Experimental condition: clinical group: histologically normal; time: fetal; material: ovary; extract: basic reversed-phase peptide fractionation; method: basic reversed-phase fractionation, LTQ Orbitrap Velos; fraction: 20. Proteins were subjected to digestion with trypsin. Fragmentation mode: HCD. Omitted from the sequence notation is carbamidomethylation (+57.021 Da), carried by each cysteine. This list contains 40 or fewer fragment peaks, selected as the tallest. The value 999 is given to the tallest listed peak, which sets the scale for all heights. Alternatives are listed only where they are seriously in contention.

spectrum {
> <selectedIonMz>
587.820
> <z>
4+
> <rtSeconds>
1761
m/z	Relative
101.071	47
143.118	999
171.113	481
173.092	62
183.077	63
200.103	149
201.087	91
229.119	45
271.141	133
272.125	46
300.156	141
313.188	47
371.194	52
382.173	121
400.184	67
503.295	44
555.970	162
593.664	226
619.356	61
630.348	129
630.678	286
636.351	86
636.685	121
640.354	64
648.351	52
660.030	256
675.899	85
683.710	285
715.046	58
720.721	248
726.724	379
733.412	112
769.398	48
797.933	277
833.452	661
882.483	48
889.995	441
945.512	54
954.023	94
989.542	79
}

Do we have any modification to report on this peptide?
Modifications to report: none.

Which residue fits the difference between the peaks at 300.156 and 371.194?
The two peaks differ by 71.038; this matches alanine (A), residue mass 71.037.

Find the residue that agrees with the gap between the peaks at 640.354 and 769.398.
The match is glutamate (E): gap 129.044, residue mass 129.043.

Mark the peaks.
101.071 is imm. Q | 143.118 is a2 | 171.113 is b2 | 173.092 is internal EA-CO | 183.077 is internal EA-H2O | 200.103 is internal AQ | 201.087 is internal EA | 229.119 is internal VE | 271.141 is internal AAQ | 272.125 is internal EAA | 300.156 is b3 | 313.188 is internal AQL | 371.194 is b4 | 400.184 is internal EAAQ | 503.295 is y4 | 555.970 is y14^3 | 593.664 is y15^3 | 619.356 is y10^2 | 636.351 is y16^3 | 636.685 is y16^3 13C | 640.354 is y5 | 660.030 is y17^3 | 675.899 is y11^2 | 683.710 is y18^3 | 726.724 is y19^3 | 733.412 is y12^2 | 769.398 is y6 | 797.933 is y13^2 | 833.452 is y14^2 | 882.483 is y7 | 889.995 is y15^2 | 945.512 is y16-NH3^2 | 954.023 is y16^2 | 989.542 is y17^2

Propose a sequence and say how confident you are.
AVEAAQLAEDLKVQLEHVQTR - 99%

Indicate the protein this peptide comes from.
E3 ubiquitin-protein ligase BRE1B (RNF40, O75150), residues 863 to 883.